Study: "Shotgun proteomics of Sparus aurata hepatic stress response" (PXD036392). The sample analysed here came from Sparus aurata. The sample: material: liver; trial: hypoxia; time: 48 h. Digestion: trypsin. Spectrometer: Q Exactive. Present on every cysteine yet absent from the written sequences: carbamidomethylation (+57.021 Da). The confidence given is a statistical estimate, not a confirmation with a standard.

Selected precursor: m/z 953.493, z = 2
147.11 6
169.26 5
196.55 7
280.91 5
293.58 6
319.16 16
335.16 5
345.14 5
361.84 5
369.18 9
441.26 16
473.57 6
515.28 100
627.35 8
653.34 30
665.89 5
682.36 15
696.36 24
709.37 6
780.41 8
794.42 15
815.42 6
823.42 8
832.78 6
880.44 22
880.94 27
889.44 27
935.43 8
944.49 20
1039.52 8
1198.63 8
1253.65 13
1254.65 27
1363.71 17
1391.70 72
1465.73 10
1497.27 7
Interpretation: GVQRPDTLTTGAGHPVGDK [near certain, 99%]
PTMs: none
Molecular formula: C80H132N26O28
Theoretical neutral mass: 1904.9704 Da
Bonds covered: 8 of 18
Residues the ladder does not order: G1-R4, P5-D6, T7-L8, T9-A12, P15-V16, G17-D18
Peak assignments: 147.11 (y1); 319.16 (y3); 369.18 (PVGD internal); 441.26 (b4); 515.28 (y5); 653.34 (b6); 696.36 (b14(2+)); 709.37 (y7); 794.42 (b16(2+)); 880.44 (b18(2+)); 880.94 (b18(2+) iso1); 944.49 (p-H2O(2+)); 1039.52 (y11); 1253.65 (y13); 1254.65 (b13); 1363.71 (a14); 1391.70 (b14); 1465.73 (y15)